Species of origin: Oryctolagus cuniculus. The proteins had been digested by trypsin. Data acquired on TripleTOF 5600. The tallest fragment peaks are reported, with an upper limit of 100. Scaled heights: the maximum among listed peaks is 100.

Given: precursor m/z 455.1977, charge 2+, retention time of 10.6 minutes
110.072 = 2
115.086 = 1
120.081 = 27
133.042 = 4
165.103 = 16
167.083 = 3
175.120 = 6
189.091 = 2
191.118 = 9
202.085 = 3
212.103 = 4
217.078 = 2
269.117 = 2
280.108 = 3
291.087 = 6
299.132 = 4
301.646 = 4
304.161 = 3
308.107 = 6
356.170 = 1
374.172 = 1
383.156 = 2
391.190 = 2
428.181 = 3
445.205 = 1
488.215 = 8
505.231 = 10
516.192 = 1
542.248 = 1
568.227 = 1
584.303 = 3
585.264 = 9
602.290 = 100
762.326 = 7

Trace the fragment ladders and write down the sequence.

With m/z 455.1977 and charge 2+, the precursor has a neutral mass of 908.381 Da.

y series, C-terminal end first, starting from the mass of water plus a proton (19.018):
y1 175.120: +156.102 = R
y2 304.161: +129.041 = E
y3 391.190: +87.029 = S
y4 505.231: +114.041 = N
y5 602.290: +97.059 = P
y6 762.326: +160.036 = C(+57.02)
Spacing between the final y ion and MH+: 147.06 = F

The spectrum matches FC(+57.02)PNSER, whose calculated mass is 908.381 Da.

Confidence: high, 99%
Matched peaks:
  602.29 y5
  120.08 imm(F)
  505.23 y4
  585.26 y5-NH3
  488.22 y4-NH3
  762.33 y6
  308.11 b2
  175.12 y1
  133.04 imm(C(cam))
  301.65 y5++
  212.10 int. PN
  304.16 y2
  280.11 a2
  391.19 y3
  374.17 y3-NH3